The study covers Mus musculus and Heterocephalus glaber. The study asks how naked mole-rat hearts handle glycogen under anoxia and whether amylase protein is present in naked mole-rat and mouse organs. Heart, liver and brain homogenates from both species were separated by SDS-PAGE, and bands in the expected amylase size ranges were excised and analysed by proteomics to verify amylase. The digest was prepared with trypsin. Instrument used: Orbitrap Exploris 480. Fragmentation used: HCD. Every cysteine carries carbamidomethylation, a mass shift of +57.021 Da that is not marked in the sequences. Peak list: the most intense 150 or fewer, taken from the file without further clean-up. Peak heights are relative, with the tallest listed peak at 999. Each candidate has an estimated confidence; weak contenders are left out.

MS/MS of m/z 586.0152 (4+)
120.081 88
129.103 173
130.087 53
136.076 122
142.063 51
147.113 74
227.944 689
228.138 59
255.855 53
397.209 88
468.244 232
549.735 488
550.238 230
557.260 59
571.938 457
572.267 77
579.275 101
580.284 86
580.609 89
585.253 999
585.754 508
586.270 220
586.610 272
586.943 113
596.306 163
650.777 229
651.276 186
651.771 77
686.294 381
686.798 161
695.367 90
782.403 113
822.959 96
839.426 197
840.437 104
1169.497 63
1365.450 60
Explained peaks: 147.113: y1, 397.209: y3, 468.244: y4, 596.306: y5, 695.367: y6, 782.403: y7, 839.426: y8, 549.735: b10 2+, 1169.497: b11, 650.777: b12 2+, 686.294: b13 2+, 129.103: y1-H2O, 130.087: y1-NH3, 579.275: y5-NH3, 136.076: imm(Y), 550.238: b10 2+ 13C, 651.276: b12 2+ 13C, 686.798: b13 2+ 13C
Sequence: ASSHSRDPMEAMAMGSVQASYK - 99%
Calculated mass: 2340.0297 Da | Taxon: Heterocephalus glaber | Order taken from the database: A1-E10, S20-Y21